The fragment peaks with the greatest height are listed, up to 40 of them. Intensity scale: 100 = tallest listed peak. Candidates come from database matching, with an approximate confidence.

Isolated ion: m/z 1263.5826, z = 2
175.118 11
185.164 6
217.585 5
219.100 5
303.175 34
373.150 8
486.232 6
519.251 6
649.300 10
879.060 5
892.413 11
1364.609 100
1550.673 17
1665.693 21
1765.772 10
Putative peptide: YLADWIVDGEPPYDLMETDGAR
Confidence: highly likely, 90%
Molecular formula: C113H164N26O38S
Calculated monoisotopic mass: 2525.1421 Da
Share of listed intensity explained: 88%
Bonds covered: 8 of 21
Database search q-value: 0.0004
Protein match: Dimethylglycine dehydrogenase (TRIADDRAFT_54121, B3RR61)
Residues: 432-453
Marked peaks: 1364.609 [y12], 303.175 [y3], 1665.693 [y15], 1550.673 [y14], 892.413 [y8], 175.118 [y1], 649.300 [b5], 373.150 [int. ADW], 486.232 [int. LADW], 519.251 [y5]

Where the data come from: The sample is from Trichoplax sp. H2. Conditions of this sample: material: whole animals. Peptides were produced with trypsin as the protease. Instrument: Q Exactive (fragmentation by HCD).